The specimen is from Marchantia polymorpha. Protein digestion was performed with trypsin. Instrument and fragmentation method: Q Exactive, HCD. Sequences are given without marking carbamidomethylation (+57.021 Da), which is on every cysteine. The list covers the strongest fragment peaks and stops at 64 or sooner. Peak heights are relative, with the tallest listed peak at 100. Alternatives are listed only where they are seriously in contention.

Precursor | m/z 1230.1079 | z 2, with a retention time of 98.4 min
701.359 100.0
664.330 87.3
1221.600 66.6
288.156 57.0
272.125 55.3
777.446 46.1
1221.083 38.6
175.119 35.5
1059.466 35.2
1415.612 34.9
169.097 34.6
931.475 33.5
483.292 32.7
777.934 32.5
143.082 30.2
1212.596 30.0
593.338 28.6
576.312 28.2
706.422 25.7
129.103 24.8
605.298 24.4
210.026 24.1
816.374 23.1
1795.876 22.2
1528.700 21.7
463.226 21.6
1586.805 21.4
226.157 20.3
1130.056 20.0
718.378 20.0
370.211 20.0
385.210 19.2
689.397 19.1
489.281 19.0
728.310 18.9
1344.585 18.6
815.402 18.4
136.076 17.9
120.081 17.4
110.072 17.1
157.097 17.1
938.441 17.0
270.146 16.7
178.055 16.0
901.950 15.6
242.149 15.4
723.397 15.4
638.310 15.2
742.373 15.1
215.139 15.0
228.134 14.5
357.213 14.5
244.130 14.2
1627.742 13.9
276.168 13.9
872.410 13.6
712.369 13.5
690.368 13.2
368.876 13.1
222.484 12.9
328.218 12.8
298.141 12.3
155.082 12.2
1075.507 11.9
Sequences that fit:
* AAEIYGLNVLADGIQDDPDNVTR: 99%
PTMs: none
Share of listed intensity explained: 41%
Bond coverage: 14 of 22
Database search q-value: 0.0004
Precursor neutral mass: 2458.201 Da
Order taken from the database: Y5-G6, N8-V9, D12-I14, Q15-D16, P18-D19, N20-V21
Peak identities: 136.076 imm. Y | 143.082 b2 | 175.119 y1 | 244.130 a3 | 272.125 b3 | 276.168 y2 | 357.213 a4 | 385.210 b4 | 489.281 y4 | 605.298 b6 | 701.359 y6 | 718.378 b7 | 815.402 b8-17 | 816.374 y7 | 931.475 b9 | 1059.466 y9 | 1221.083 precursor-18^2+ | 1221.600 precursor-17^2+ | 1344.585 y12 | 1415.612 y13 | 1528.700 y14